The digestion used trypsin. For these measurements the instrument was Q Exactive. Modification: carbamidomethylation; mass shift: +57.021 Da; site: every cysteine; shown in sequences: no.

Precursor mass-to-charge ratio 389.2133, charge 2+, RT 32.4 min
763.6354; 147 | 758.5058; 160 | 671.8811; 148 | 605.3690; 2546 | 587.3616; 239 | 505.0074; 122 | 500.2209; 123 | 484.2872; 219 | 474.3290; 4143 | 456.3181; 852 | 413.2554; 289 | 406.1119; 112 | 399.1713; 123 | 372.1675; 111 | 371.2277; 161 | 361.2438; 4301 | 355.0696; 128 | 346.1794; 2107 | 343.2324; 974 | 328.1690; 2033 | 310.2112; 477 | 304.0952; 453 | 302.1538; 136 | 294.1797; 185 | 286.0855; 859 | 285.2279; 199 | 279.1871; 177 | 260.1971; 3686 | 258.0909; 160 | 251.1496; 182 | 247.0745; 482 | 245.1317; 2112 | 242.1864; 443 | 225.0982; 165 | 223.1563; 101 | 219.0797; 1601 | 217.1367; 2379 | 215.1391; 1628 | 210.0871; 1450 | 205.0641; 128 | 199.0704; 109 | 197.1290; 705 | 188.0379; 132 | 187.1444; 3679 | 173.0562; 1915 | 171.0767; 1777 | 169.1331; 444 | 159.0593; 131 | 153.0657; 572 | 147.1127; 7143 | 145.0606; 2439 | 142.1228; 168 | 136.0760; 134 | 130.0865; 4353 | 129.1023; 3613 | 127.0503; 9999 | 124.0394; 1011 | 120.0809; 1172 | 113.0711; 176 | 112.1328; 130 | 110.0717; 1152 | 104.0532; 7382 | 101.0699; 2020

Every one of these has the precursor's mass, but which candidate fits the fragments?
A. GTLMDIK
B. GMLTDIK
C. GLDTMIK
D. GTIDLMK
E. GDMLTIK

E, which is GDMLTIK. Matched b and y fragment ions: 2 for A, 3 for B, 2 for C, 1 for D and 7 for E.

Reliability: 0.99
Peak labels: y1 = 147.1127; y2 = 260.1971; y3 = 361.2438; y4 = 474.3290; y5 = 605.3690; b2 = 173.0562; b3 = 304.0952; y1-H2O = 129.1023; y1-NH3 = 130.0865; y2-H2O = 242.1864; y3-H2O = 343.2324; y4-H2O = 456.3181; y5-H2O = 587.3616; y5-H2O++ = 294.1797; b3-H2O = 286.0855; b4-H2O = 399.1713; b5-H2O = 500.2209; a2 = 145.0606; int LT-CO = 187.1444; int LT-H2O = 197.1290; int LT = 215.1391; int ML-CO = 217.1367; int DM-CO = 219.0797; int ML = 245.1317; int DM = 247.0745; int MLT-H2O = 328.1690; int MLT = 346.1794; immonium M = 104.0532